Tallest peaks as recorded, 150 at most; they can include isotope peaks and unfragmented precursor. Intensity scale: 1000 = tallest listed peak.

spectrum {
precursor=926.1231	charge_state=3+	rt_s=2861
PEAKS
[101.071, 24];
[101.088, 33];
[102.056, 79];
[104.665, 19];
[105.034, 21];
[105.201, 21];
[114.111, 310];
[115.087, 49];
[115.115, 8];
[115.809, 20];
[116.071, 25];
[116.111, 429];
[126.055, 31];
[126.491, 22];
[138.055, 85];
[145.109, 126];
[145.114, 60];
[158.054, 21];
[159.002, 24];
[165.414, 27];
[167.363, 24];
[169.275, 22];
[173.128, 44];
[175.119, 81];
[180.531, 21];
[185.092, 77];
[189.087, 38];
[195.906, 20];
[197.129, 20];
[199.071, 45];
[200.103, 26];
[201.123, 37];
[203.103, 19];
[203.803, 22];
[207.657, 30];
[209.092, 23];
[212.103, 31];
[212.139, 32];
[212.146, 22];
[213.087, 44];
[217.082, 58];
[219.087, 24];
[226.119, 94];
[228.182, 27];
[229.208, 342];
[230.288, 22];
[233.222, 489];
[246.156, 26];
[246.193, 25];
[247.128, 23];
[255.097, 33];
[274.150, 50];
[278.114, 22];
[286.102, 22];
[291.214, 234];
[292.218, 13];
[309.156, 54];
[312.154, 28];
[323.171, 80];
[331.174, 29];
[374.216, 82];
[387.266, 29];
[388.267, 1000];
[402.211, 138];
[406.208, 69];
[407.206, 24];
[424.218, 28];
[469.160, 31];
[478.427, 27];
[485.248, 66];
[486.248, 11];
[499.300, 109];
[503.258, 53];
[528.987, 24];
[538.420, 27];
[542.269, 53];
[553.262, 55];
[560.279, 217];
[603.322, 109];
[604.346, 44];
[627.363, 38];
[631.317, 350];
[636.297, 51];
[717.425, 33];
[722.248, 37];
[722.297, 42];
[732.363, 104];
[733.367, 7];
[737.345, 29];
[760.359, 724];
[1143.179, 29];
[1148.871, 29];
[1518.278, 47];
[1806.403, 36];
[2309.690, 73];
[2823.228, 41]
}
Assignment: [iTRAQ4plex]-EGATGAEPPQTETTSESLELSEPK[iTRAQ4plex] - fairly high, 90%
Explained intensity: 65% | Neutral mass: 2775.347 Da
Labelled peaks: y2+ (388.267), b7+ (760.359), tag reporter (116.111), b6+ (631.317), tag reporter (114.111), y1+ (291.214), b5+ (560.279), b3+ (402.211), cleaved tag (145.109), a6+ (603.322), y3-H2O+ (499.300), a7+ (732.363), int PQ (226.119), a3+ (374.216), int PPQ (323.171), imm E (102.056), int TT-H2O (185.092), b4-H2O+ (485.248), int SE (217.082), int PPQTE (553.262), b4+ (503.258), b5-H2O+ (542.269), b1+ (274.150), int SE-H2O (199.071), int SL-CO (173.128), y4+ (604.346), int TS (189.087), int SL (201.123), y5+ (717.425), b2+ (331.174), int PPQT (424.218), a1+ (246.156), imm Q (101.071), int TT (203.103), y1+ iso1 (292.218), b4-H2O+ iso1 (486.248), tag reporter (115.115), a7+ iso1 (733.367)

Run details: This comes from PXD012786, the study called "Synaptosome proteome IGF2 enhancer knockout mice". Taxonomy: Mus musculus. Recorded for this sample: strain: 129S1 background; material: striatal synaptosomes; itraq channels: wild type and Igf2 enhancer knockout striatum pools. Digestion enzyme: trypsin. The instrument used was Q Exactive.